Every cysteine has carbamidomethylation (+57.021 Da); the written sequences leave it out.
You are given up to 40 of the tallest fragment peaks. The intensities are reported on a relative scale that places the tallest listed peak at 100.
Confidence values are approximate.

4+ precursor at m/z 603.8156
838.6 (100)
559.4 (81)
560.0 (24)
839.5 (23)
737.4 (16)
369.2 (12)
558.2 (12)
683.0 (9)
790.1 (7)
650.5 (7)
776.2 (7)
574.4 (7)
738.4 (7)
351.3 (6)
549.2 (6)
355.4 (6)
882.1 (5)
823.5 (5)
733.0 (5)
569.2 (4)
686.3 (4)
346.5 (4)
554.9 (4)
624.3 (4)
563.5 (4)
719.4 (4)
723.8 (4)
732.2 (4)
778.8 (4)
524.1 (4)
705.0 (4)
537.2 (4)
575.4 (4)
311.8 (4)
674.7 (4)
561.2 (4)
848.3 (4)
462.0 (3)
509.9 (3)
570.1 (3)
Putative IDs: {"SLHAQLSPDVQEAIAEKYDGLK": 0.99}
PTMs: none
Chemical formula: C106H170N28O36
Theoretical neutral mass: 2411.2333 Da
Share of listed intensity explained: 59%
Cleavages seen: 5 of 21
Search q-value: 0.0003
Measured neutral mass: 2411.233 Da
Order taken from the database: S1-Q5, D9-V10, Q11-K22
Fragment matches:
369.2  b7 2+
537.2  b5
559.4  y15 3+
650.5  b6
683.0  y12 2+
719.4  b7-H2O
737.4  b7
738.4  b7 13C
790.1  y14 2+
838.6  y15 2+
882.1  y16 2+

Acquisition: The sample was prepared from Trypanosoma cruzi Dm28c. The sample: strain: Dm28c; treatment: pull-down bait TcSub2. Protein digestion was performed with trypsin. Instrument: LTQ Orbitrap XL ETD. Fragment masses are of low resolution, good to about 0.5 m/z.